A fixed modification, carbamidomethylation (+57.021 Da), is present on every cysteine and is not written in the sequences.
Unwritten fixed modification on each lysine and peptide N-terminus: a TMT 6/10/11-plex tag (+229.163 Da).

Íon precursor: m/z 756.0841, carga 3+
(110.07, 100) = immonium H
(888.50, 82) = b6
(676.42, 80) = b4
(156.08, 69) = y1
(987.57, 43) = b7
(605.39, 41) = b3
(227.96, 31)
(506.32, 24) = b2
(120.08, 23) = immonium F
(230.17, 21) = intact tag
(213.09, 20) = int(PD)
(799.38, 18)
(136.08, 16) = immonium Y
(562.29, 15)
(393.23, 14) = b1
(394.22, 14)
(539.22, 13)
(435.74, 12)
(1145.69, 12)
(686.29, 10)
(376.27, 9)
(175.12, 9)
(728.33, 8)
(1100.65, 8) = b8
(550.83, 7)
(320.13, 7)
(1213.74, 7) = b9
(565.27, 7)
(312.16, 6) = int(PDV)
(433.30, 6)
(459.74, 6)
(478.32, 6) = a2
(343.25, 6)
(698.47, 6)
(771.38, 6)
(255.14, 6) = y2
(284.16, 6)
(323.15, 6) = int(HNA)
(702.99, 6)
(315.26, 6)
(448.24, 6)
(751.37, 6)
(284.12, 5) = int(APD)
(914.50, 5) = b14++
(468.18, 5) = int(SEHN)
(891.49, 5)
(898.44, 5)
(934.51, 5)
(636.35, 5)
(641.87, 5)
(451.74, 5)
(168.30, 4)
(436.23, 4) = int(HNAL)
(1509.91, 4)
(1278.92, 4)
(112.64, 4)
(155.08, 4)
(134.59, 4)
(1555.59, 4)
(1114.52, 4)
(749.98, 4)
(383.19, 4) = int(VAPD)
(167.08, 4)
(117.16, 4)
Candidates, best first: {"YIVAPDVILFSEHNALVH": "99%"}
Elemental formula: C104[13C]4H165N24[15N]O28
Intensity explained: 66%
Backbone bonds with an ion: 11 of 17
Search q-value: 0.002
Peptide ends: one end was not made by the enzyme

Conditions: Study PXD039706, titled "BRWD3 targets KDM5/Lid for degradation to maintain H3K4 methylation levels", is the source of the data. The sample comes from Drosophila melanogaster. Sample details: material: embryos; time: 18-24 h after egg laying; extract: anti-HA immunoprecipitation; mixed conditions: BRWD3-HA IP and Oregon-R control IP, 3 replicates each. Digestion: trypsin. Fragmentation by HCD; spectra measured on Orbitrap Fusion.